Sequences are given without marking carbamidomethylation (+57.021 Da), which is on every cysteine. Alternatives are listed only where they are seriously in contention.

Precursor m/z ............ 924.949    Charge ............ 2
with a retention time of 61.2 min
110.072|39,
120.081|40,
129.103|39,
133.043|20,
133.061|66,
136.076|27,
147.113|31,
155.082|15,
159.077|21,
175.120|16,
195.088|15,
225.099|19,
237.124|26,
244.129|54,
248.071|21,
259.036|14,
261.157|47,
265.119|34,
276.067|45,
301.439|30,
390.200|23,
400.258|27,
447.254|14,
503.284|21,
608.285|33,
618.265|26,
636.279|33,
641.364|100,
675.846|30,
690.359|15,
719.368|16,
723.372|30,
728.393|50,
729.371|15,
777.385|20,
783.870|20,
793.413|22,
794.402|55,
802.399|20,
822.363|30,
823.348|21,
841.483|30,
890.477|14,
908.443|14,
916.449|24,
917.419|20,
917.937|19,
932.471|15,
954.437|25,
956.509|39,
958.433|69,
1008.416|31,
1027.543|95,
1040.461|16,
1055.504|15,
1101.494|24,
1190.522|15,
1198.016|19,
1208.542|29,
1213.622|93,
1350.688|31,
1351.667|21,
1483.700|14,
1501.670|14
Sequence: TYFSHWADLSPGSGPVK [0.99]
Modifications: none
Theoretical neutral mass: 1847.8842 Da
Share of listed intensity explained: 52%
Bond coverage: 11 of 16
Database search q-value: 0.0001
Source protein: Hemoglobin subunit alpha (hbaa1, Q90487)
Observed mass: 1847.883 Da
Order not shown by the fragments: T1-Y2, P11-S13, G14-V16
Interpreted peaks: 641.364 -> y7+ | 1027.543 -> y11+ | 1213.622 -> y12+ | 728.393 -> y8+ | 120.081 -> F immonium | 956.509 -> y10+ | 129.103 -> y1-H2O+ | 110.072 -> H immonium | 265.119 -> b2+ | 636.279 -> b5+ | 608.285 -> a5+ | 1350.688 -> y13+ | 147.113 -> y1+ | 1008.416 -> b8+ | 675.846 -> y13++ | 841.483 -> y9+ | 822.363 -> b6+ | 1208.542 -> b10+ | 400.258 -> y4+ | 136.076 -> Y immonium | 618.265 -> b5-H2O+ | 237.124 -> a2+ | 916.449 -> prec-NH3++ | 225.099 -> internal SH | 719.368 -> y14++ | 155.082 -> internal PG | 1190.522 -> b10-H2O+

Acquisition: The biological material was derived from Danio rerio. The sample: material: gastrointestinal tract. Protease used: trypsin. Setup: Q Exactive HF, HCD.